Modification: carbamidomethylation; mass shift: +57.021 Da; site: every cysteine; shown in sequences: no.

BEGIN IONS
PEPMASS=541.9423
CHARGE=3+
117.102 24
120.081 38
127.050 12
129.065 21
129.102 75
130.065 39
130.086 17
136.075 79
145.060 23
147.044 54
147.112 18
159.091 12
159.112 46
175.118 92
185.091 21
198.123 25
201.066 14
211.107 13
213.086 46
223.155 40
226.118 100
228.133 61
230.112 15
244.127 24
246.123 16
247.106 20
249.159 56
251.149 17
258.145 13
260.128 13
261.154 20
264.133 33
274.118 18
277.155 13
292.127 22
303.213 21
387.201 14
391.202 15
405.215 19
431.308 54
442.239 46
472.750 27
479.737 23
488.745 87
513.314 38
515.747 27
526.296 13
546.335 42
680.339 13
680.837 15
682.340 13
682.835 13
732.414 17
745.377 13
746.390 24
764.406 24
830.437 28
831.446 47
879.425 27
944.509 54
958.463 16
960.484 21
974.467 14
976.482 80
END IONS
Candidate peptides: {"GSVQYLPDW(diox)DKKR": "high"}
Mods: dioxidation on W9 | Elemental formula: C72H110N20O23 | Bond coverage: 9 of 12 | Precursor neutral mass: 1622.805 Da | Stretches of unproven order: G1-S2, Q4-L6
Annotated peaks: 127.050 = b2-H2O, 136.075 = imm. Y, 145.060 = b2, 159.091 = imm. W, 175.118 = y1, 226.118 = b3-H2O, 244.127 = b3, 303.213 = y2, 405.215 = int. QYL, 431.308 = y3, 479.737 = y7-H2O++, 488.745 = y7++, 546.335 = y4, 682.340 = y10-NH3++, 746.390 = y5-H2O, 764.406 = y5, 879.425 = y6, 958.463 = y7-H2O, 976.482 = y7

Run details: Digestion of the proteins employed trypsin.